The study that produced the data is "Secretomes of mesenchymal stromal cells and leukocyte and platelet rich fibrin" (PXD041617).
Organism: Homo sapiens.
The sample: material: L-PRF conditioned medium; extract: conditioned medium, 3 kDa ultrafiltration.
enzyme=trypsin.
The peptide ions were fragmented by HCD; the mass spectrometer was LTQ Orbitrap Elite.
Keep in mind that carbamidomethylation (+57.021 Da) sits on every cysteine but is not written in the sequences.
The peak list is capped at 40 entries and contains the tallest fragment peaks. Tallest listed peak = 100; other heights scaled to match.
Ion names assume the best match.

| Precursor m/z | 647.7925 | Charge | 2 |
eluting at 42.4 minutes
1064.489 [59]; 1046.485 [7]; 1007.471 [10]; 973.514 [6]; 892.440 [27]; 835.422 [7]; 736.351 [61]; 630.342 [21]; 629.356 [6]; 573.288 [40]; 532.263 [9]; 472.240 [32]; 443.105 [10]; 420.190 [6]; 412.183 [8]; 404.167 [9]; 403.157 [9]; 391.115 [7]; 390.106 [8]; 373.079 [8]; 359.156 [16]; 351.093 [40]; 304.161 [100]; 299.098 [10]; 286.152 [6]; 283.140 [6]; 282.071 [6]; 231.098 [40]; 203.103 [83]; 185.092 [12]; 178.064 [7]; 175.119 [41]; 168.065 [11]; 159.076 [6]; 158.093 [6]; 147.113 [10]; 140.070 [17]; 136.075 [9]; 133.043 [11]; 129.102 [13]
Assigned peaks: 129.102 -> y1-H2O | 136.075 -> Y immonium | 147.113 -> y1 | 203.103 -> a2 | 231.098 -> b2 | 359.156 -> y3 | 472.240 -> y4 | 573.288 -> y5 | 736.351 -> y6 | 835.422 -> y7 | 892.440 -> y8 | 1007.471 -> y9 | 1046.485 -> y10-H2O | 1064.489 -> y10
Assignment: TEGDGVYTLN[-17.0265]DK
Confidence in the match: more likely than not
Alternative assignments: none in contention
Neutral mass: 1293.570 Da